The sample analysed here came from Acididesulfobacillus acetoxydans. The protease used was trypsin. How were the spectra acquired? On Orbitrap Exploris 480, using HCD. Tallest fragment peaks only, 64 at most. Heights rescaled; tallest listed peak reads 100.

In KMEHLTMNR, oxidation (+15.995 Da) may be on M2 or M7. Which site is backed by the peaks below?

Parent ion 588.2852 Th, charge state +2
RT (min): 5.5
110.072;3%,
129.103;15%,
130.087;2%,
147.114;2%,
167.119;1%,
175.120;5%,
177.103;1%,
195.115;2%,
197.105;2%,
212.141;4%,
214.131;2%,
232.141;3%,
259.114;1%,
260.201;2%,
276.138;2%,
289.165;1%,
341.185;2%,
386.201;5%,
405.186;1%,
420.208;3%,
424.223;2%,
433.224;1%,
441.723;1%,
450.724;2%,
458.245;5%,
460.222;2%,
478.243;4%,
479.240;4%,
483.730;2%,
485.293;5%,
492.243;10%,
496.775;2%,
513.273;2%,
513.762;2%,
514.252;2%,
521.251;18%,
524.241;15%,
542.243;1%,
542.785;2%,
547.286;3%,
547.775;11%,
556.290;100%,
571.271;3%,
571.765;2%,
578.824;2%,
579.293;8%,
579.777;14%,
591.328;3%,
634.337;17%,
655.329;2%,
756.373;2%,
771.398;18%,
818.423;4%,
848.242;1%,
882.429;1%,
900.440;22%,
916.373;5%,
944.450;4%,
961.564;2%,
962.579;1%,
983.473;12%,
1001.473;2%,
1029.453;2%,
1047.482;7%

KM[Oxidation]EHLTMNR, modified at M2. Compatible with y4+ at 521.251, y6+ at 771.398 and y7+ at 900.440: M2. Not compatible: M7.

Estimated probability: 0.90
What each peak is: 175.120 y1+ +R, 289.165 y2+ +N, 420.208 y3+ +M, 521.251 y4+ +T, 634.337 y5+ +L, 771.398 y6+ +H, 386.201 y6++, 900.440 y7+ +E, 450.724 y7++, 1047.482 y8+ +M[Oxidation], 524.241 y8++, 276.138 b2+ +KM[Oxidation], 405.186 b3+ +E, 542.243 b4+ +H, 655.329 b5+ +L, 756.373 b6+ +T, 1001.473 b8+ +MN, 882.429 y7-H2O+, 441.723 y7-H2O++, 983.473 y8-CH4SO+, 1029.453 y8-H2O+, 492.243 y8-CH4SO++, 212.141 b2-CH4SO+, 259.114 b2-NH3+, 341.185 b3-CH4SO+, 478.243 b4-CH4SO+, 591.328 b5-CH4SO+, 556.290 prec-CH4SO++, 579.293 prec-H2O++, 579.777 prec-NH3++, 460.222 int. LTMN, 110.072 imm(H)